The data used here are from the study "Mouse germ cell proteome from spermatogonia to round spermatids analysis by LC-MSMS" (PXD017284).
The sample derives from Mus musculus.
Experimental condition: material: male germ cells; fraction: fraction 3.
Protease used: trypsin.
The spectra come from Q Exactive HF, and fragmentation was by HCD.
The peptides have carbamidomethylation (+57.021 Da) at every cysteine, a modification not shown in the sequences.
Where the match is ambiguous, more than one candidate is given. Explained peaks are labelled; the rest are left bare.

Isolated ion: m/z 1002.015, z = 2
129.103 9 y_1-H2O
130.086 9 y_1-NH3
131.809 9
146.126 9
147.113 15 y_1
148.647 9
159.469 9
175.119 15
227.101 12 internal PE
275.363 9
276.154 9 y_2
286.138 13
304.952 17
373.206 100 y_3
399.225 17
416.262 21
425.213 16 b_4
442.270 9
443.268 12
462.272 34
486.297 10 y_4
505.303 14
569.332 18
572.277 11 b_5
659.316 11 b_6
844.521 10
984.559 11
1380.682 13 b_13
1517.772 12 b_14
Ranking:
#1 SLSHFSAGEHTILHLPEK (probable, 90%)
Calculated mass: 2002.0272 Da
Matched intensity: 49%
Bond coverage: 8 of 17
From protein: Focadhesin (Focad, A2AKG8)
Protein positions: 713-730
Species: Mus musculus